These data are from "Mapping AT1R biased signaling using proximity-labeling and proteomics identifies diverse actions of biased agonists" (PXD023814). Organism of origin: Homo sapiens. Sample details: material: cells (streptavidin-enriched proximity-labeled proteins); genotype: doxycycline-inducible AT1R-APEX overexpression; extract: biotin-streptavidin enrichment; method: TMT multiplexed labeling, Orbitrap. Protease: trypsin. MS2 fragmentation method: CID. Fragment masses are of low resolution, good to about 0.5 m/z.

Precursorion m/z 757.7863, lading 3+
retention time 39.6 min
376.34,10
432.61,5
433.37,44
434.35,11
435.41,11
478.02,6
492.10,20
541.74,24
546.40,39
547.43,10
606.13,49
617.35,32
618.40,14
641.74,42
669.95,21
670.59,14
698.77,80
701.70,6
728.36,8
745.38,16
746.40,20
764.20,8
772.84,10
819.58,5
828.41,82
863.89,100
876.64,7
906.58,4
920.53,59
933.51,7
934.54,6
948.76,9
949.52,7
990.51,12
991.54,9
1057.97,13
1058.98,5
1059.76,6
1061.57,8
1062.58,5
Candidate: (tmt)-NK(tmt)PAIVEAGGMQALGK(tmt) (99%)
PTMs: a TMT 6/10/11-plex tag on the N-terminus, a TMT 6/10/11-plex tag on K2 and a TMT 6/10/11-plex tag on K16
Formula: C92[13C]12H178N23[15N]3O27S
Calculated mass: 2270.3389 Da
Mass error: -0.8 ppm
Intensity explained: 87%
Bond coverage: 12 of 15
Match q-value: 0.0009
Source protein: Junction plakoglobin (JUP, P14923)
Species: Homo sapiens
Termini: one end was not made by the enzyme
Order taken from the database: N1-A4
Fragment annotation:
376.34,10 y1
432.61,5 none
433.37,44 y2
434.35,11 y2 isotope
435.41,11 b4(2+)
478.02,6 none
492.10,20 b5(2+)
541.74,24 b6(2+)
546.40,39 y3
547.43,10 y3 isotope
606.13,49 b7(2+)
617.35,32 y4
618.40,14 y4 isotope
641.74,42 b8(2+)
669.95,21 b9(2+)
670.59,14 none
698.77,80 b10(2+)
701.70,6 none
728.36,8 y5-NH3 or y13-H2O(2+)
745.38,16 y5
746.40,20 none
764.20,8 b11(2+)
772.84,10 none
819.58,5 none
828.41,82 b12(2+)
863.89,100 b13(2+)
876.64,7 y6
906.58,4 none
920.53,59 b14(2+)
933.51,7 y7
934.54,6 none
948.76,9 b15(2+)
949.52,7 none
990.51,12 y8
991.54,9 y8 isotope
1057.97,13 none
1058.98,5 none
1059.76,6 none
1061.57,8 y9
1062.58,5 y9 isotope